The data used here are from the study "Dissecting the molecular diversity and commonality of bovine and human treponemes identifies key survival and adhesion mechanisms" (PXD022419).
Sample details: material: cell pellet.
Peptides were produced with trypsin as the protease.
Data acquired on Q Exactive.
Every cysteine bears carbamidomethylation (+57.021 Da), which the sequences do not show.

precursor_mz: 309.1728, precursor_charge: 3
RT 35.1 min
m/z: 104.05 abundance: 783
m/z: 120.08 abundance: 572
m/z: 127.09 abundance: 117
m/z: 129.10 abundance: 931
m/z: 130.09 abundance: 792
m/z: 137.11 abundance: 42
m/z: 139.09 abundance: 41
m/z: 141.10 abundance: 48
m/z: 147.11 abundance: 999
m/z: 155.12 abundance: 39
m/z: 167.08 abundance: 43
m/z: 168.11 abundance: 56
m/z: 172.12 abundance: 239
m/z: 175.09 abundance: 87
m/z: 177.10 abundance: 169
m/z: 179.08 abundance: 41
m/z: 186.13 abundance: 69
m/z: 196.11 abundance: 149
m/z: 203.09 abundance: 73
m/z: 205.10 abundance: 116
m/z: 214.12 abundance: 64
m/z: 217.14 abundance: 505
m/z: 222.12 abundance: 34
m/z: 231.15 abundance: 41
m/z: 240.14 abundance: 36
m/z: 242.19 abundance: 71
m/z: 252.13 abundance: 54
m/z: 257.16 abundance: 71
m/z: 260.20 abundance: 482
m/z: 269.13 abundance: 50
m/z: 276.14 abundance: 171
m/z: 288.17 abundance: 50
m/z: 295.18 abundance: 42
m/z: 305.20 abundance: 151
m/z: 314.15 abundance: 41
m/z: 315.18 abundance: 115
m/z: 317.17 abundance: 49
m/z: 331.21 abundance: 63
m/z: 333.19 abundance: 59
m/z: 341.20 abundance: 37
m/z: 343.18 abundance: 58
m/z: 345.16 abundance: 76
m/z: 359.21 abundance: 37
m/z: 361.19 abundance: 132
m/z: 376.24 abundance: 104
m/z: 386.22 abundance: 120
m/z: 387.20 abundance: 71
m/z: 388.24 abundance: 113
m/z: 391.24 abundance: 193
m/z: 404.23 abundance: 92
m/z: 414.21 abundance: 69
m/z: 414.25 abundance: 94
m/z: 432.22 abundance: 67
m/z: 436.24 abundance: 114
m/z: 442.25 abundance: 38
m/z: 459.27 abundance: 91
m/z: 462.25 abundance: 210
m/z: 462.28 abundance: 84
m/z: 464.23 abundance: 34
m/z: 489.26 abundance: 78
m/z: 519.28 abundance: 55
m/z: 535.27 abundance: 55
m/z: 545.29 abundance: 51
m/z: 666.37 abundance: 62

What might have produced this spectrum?
1. MKGFAMIK [almost certain, 99%]

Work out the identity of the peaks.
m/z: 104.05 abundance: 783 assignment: immonium M
m/z: 120.08 abundance: 572 assignment: immonium F
m/z: 127.09 abundance: 117 assignment: n/a
m/z: 129.10 abundance: 931 assignment: y1-H2O
m/z: 130.09 abundance: 792 assignment: y1-NH3
m/z: 137.11 abundance: 42 assignment: n/a
m/z: 139.09 abundance: 41 assignment: n/a
m/z: 141.10 abundance: 48 assignment: n/a
m/z: 147.11 abundance: 999 assignment: y1
m/z: 155.12 abundance: 39 assignment: n/a
m/z: 167.08 abundance: 43 assignment: n/a
m/z: 168.11 abundance: 56 assignment: n/a
m/z: 172.12 abundance: 239 assignment: n/a
m/z: 175.09 abundance: 87 assignment: int(AM-CO)
m/z: 177.10 abundance: 169 assignment: int(GF-CO)
m/z: 179.08 abundance: 41 assignment: n/a
m/z: 186.13 abundance: 69 assignment: int(KG)
m/z: 196.11 abundance: 149 assignment: n/a
m/z: 203.09 abundance: 73 assignment: int(AM)
m/z: 205.10 abundance: 116 assignment: int(GF)
m/z: 214.12 abundance: 64 assignment: n/a
m/z: 217.14 abundance: 505 assignment: n/a
m/z: 222.12 abundance: 34 assignment: n/a
m/z: 231.15 abundance: 41 assignment: n/a
m/z: 240.14 abundance: 36 assignment: n/a
m/z: 242.19 abundance: 71 assignment: y2-H2O
m/z: 252.13 abundance: 54 assignment: n/a
m/z: 257.16 abundance: 71 assignment: n/a
m/z: 260.20 abundance: 482 assignment: y2
m/z: 269.13 abundance: 50 assignment: n/a
m/z: 276.14 abundance: 171 assignment: int(GFA)
m/z: 288.17 abundance: 50 assignment: n/a
m/z: 295.18 abundance: 42 assignment: n/a
m/z: 305.20 abundance: 151 assignment: n/a
m/z: 314.15 abundance: 41 assignment: n/a
m/z: 315.18 abundance: 115 assignment: n/a
m/z: 317.17 abundance: 49 assignment: b3
m/z: 331.21 abundance: 63 assignment: n/a
m/z: 333.19 abundance: 59 assignment: int(KGF)
m/z: 341.20 abundance: 37 assignment: n/a
m/z: 343.18 abundance: 58 assignment: n/a
m/z: 345.16 abundance: 76 assignment: n/a
m/z: 359.21 abundance: 37 assignment: n/a
m/z: 361.19 abundance: 132 assignment: n/a
m/z: 376.24 abundance: 104 assignment: n/a
m/z: 386.22 abundance: 120 assignment: n/a
m/z: 387.20 abundance: 71 assignment: n/a
m/z: 388.24 abundance: 113 assignment: n/a
m/z: 391.24 abundance: 193 assignment: y3
m/z: 404.23 abundance: 92 assignment: int(KGFA)
m/z: 414.21 abundance: 69 assignment: n/a
m/z: 414.25 abundance: 94 assignment: n/a
m/z: 432.22 abundance: 67 assignment: n/a
m/z: 436.24 abundance: 114 assignment: a4
m/z: 442.25 abundance: 38 assignment: n/a
m/z: 459.27 abundance: 91 assignment: n/a
m/z: 462.25 abundance: 210 assignment: n/a
m/z: 462.28 abundance: 84 assignment: y4
m/z: 464.23 abundance: 34 assignment: b4
m/z: 489.26 abundance: 78 assignment: n/a
m/z: 519.28 abundance: 55 assignment: n/a
m/z: 535.27 abundance: 55 assignment: b5
m/z: 545.29 abundance: 51 assignment: n/a
m/z: 666.37 abundance: 62 assignment: y6

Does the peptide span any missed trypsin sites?
missed=1; after K2.